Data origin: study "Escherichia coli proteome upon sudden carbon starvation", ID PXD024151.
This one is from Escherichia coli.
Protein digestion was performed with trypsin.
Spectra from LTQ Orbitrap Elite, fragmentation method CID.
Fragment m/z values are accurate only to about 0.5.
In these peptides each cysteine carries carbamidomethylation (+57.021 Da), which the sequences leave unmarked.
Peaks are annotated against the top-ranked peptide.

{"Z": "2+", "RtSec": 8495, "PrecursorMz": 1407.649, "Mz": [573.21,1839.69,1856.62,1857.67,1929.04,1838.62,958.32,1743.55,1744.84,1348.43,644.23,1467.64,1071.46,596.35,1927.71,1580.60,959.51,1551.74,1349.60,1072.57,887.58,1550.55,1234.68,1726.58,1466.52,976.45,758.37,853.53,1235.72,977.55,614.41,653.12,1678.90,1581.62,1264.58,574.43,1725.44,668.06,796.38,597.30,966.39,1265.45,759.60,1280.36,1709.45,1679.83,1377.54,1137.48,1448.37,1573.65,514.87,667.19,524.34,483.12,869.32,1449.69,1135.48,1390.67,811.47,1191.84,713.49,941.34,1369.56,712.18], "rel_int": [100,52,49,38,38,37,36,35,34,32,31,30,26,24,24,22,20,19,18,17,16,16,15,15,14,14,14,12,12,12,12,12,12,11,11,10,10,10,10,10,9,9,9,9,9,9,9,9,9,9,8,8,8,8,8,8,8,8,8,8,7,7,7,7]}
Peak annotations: 573.21 y5, 644.23 y6, 667.19 b7-H2O, 668.06 b7-NH3, 758.37 y7, 796.38 b8-NH3, 869.32 y8-H2O, 941.34 y9-NH3, 958.32 y9, 959.51 y9 iso1, 976.45 b9, 1071.46 y10, 1072.57 y10 iso1, 1264.58 b11, 1265.45 b11 iso1, 1348.43 y12, 1349.60 y12 iso1, 1377.54 b12-H2O, 1466.52 b13, 1550.55 y14, 1580.60 b14, 1581.62 b14 iso1, 1726.58 b15-NH3, 1743.55 b15, 1838.62 y16, 1839.69 b16-NH3, 1856.62 b16, 1857.67 b16 iso1, 1927.71 b17
Ranking:
1. AENISVAQYCQMANYLAENAPLQES (prob. 99%)
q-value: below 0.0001; Protein match: Ribosomal RNA small subunit methyltransferase A (rsmA, P06992); Taxon: Escherichia coli; Measured neutral mass: 2813.283 Da